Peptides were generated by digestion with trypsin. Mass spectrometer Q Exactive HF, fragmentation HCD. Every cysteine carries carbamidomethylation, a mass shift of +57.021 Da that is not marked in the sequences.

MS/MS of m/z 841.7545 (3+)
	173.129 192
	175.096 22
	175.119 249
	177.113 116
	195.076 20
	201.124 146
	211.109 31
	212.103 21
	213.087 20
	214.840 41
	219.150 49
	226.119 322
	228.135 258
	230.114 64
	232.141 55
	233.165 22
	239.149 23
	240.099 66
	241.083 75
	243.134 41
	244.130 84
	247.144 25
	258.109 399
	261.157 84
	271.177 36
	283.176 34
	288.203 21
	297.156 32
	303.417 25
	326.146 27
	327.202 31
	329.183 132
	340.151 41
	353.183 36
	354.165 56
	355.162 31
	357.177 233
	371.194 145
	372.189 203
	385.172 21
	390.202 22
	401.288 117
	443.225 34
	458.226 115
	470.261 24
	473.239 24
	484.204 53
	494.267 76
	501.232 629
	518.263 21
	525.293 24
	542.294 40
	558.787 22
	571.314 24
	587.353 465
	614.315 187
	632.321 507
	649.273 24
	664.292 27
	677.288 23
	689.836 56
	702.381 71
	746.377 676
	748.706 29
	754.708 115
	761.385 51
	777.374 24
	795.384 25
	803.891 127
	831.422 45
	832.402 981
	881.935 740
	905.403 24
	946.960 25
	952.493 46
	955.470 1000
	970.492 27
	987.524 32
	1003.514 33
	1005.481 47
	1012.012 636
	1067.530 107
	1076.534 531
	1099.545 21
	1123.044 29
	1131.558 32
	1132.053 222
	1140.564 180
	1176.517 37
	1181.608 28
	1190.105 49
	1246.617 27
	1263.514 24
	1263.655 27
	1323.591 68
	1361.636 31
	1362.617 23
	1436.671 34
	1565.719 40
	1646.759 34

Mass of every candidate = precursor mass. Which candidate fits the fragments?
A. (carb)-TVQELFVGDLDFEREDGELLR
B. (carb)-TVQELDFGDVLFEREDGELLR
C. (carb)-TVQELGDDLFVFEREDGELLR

Answer A: (carb)-TVQELFVGDLDFEREDGELLR. The matched b and y ions number 25 for A, 20 for B and 20 for C.

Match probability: 90%
Ion assignments:
175.119  y1
219.150  internal FV-CO
226.119  b2-H2O
228.135  internal VQ
230.114  internal QE-CO
240.099  internal QE-H2O
243.134  internal EL
244.130  b2
247.144  internal FV
258.109  internal QE
271.177  y2-NH3
288.203  y2
353.183  internal QEL-H2O
355.162  b3-NH3
357.177  internal VQE
371.194  internal QEL
372.189  b3
390.202  internal ELF
401.288  y3
470.261  internal VQEL
473.239  a4
484.204  b4-NH3
494.267  y8^2
501.232  b4
518.263  internal QELF
558.787  y9^2
587.353  y5
614.315  b5
632.321  y10^2
689.836  y11^2
702.381  y6
746.377  y12^2
761.385  b6
795.384  y13-NH3^2
803.891  y13^2
831.422  y7
832.402  y14^2
881.935  y15^2
946.960  y16-NH3^2
955.470  y16^2
970.492  y8-NH3
987.524  y8
1012.012  y17^2
1067.530  y18-H2O^2
1076.534  y18^2
1099.545  y9-NH3
1131.558  y19-H2O^2
1132.053  y19-NH3^2
1140.564  y19^2
1190.105  y20^2
1246.617  y10-NH3
1361.636  y11-NH3
1646.759  y14-NH3